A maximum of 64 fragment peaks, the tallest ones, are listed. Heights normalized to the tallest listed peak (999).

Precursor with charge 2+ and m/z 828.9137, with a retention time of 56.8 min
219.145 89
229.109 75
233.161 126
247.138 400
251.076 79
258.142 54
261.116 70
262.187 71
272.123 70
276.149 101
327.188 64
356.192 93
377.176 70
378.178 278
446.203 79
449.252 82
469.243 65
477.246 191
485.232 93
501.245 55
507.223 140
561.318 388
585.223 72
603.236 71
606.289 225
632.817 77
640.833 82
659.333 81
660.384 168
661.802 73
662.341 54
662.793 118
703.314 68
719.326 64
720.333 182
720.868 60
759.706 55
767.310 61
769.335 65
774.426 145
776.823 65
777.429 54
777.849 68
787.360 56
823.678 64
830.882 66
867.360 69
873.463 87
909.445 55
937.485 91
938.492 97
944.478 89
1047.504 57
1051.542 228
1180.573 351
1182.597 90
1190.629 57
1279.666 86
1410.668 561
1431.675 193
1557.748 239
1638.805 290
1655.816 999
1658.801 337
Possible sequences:
1) VFMVENYNVTLAEK - 99%
Modified residues: none | Chemical formula: C75H117N17O23S | Calculated monoisotopic mass: 1655.8229 Da | Matched intensity: 48% | Bond coverage: 10 of 13 | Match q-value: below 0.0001 | Stretches of unproven order: T10-A12, E13-K14
Fragment assignments: 276.149 = y2, 561.318 = y5, 660.384 = y6, 774.426 = y7, 937.485 = y8, 469.243 = y8++, 1051.542 = y9, 1180.573 = y10, 1410.668 = y12, 1557.748 = y13, 247.138 = b2, 378.178 = b3, 477.246 = b4, 606.289 = b5, 720.333 = b6, 258.142 = y2-H2O, 703.314 = b6-NH3, 219.145 = a2, 449.252 = a4, 377.176 = int YNV, 507.223 = int FMVE, 938.492 = y8 13C

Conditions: Proteolysis was carried out with trypsin.